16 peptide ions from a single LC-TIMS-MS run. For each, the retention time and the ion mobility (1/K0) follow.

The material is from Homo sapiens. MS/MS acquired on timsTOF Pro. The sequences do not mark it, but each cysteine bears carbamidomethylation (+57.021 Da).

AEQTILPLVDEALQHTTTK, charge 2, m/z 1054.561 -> 1/K0 1.296, RT 80.3 min
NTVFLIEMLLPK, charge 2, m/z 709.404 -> 1/K0 1.033, RT 105.6 min
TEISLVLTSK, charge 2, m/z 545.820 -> 1/K0 0.880, RT 55.3 min
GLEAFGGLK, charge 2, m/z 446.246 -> 1/K0 0.798, RT 50.8 min
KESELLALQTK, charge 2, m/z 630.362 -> 1/K0 0.940, RT 39.7 min
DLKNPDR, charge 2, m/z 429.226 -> 1/K0 0.778, RT 2.4 min
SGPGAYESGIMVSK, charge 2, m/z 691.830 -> 1/K0 0.965, RT 42.6 min
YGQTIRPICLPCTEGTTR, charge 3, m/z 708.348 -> 1/K0 0.875, RT 51.2 min
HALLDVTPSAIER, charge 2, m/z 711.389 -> 1/K0 0.991, RT 53.0 min
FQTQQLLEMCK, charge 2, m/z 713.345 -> 1/K0 0.975, RT 58.1 min
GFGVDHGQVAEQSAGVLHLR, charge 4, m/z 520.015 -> 1/K0 0.840, RT 52.4 min
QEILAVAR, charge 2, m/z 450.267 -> 1/K0 0.825, RT 45.6 min
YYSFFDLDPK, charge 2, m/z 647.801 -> 1/K0 0.972, RT 77.4 min
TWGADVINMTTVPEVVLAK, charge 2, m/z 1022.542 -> 1/K0 1.269, RT 94.9 min
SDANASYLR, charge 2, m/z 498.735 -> 1/K0 0.822, RT 24.4 min
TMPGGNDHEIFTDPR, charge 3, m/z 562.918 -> 1/K0 0.785, RT 41.7 min